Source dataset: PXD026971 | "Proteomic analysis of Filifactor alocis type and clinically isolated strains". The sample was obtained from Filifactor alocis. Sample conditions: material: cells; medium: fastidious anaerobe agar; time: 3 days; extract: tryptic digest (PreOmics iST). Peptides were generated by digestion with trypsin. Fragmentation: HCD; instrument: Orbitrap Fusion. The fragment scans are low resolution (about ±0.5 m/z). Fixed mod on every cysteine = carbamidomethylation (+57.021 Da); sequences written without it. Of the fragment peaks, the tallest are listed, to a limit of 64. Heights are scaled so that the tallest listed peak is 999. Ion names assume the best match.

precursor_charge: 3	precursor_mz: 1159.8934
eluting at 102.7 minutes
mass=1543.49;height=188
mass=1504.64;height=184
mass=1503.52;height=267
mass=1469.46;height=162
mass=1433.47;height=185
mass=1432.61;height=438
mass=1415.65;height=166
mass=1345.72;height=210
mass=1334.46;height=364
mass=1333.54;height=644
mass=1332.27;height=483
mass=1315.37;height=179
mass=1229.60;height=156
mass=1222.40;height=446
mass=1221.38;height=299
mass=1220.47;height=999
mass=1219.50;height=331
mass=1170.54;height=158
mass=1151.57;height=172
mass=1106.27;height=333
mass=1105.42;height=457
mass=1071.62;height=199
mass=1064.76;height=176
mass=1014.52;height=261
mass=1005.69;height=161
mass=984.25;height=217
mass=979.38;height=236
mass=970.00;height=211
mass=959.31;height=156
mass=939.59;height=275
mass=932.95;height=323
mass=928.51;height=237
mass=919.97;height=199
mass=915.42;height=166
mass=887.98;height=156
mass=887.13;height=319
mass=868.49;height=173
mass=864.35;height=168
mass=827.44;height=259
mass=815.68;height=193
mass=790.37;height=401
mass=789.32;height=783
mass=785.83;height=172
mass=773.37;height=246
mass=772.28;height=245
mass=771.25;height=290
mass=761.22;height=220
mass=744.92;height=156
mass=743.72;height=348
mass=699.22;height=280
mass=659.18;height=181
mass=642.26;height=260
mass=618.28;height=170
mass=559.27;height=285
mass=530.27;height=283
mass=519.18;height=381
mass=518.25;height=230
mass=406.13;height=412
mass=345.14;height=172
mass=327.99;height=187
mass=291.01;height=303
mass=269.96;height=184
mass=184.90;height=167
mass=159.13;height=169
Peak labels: 291.01 -> y3; 406.13 -> y4; 519.18 -> y5; 618.28 -> y6; 1105.42 -> y10; 1220.47 -> y11; 1333.54 -> y12; 1432.61 -> y13; 1503.52 -> y14; 559.27 -> b6; 789.32 -> b8; 1229.60 -> b13; 1415.65 -> b15; 887.13 -> b19++; 915.42 -> y8-H2O; 642.26 -> b7-H2O; 771.25 -> b8-H2O; 827.44 -> b18-H2O++; 928.51 -> b20-H2O++; 1014.52 -> b22-H2O++; 159.13 -> Imm-W; 790.37 -> b8 isotope; 1106.27 -> y10 isotope; 1221.38 -> y11 isotope; 1334.46 -> y12 isotope; 1433.47 -> y13 isotope; 1504.64 -> y14 isotope
Candidate: LGAFGLTEPNAGTDAAGQTTTAVLDGDEWVLN(deam)GSK
Posterior probability: 90%
Other candidates: none
Mods: deamidation on N32
Molecular formula: C150H233N39O56
Calculated mass: 3476.6583 Da
Intensity explained: 53%
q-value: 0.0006
Source protein: Acyl-CoA dehydrogenase, C-terminal domain protein (HMPREF0389_00744, D6GPX1)
Organism: Filifactor alocis
Precursor neutral mass: 3476.658 Da
Stretches of unproven order: L1-L6, T7-E8, P9-T13, D14-A15, A16-T19, G26-W29, G33-K35